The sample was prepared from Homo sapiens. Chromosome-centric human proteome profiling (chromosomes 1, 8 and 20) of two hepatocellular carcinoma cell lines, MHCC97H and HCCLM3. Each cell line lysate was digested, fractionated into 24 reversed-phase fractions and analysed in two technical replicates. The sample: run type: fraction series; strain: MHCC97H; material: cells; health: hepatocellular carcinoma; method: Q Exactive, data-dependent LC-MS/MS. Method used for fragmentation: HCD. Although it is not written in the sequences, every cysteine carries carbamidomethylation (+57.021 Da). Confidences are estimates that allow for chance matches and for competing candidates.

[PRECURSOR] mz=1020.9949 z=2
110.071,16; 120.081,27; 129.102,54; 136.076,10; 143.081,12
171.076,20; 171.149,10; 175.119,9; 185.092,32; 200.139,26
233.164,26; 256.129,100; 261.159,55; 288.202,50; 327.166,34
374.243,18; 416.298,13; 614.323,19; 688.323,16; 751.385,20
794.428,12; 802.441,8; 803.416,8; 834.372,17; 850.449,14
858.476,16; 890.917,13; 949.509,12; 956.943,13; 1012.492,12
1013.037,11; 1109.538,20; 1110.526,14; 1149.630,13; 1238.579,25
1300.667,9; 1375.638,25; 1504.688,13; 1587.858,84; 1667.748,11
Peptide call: FLIYEHECFQEELRK
Assignment confidence: almost certain, 99%
Calculated monoisotopic mass: 2039.9775 Da
Precursor error: -1.1 ppm
Cleavages seen: 9 of 14
Protein's organism: Homo sapiens
Precursor neutral mass: 2039.975 Da
Assignments:
110.071,16 [imm H]; 120.081,27 [imm F]; 129.102,54 [y(1)-H2O]; 136.076,10 [imm Y]; 143.081,12 [?]
171.076,20 [?]; 171.149,10 [?]; 175.119,9 [?]; 185.092,32 [?]; 200.139,26 [?]
233.164,26 [a(2)]; 256.129,100 [?]; 261.159,55 [b(2)]; 288.202,50 [?]; 327.166,34 [?]
374.243,18 [b(3)]; 416.298,13 [y(3)]; 614.323,19 [?]; 688.323,16 [y(10)(2+)]; 751.385,20 [?]
794.428,12 [?]; 802.441,8 [y(6)]; 803.416,8 [?]; 834.372,17 [y(12)(2+)]; 850.449,14 [?]
858.476,16 [?]; 890.917,13 [y(13)(2+)]; 949.509,12 [y(7)]; 956.943,13 [?]; 1012.492,12 [?]
1013.037,11 [?]; 1109.538,20 [y(8)]; 1110.526,14 [?]; 1149.630,13 [?]; 1238.579,25 [y(9)]
1300.667,9 [?]; 1375.638,25 [y(10)]; 1504.688,13 [y(11)]; 1587.858,84 [?]; 1667.748,11 [y(12)]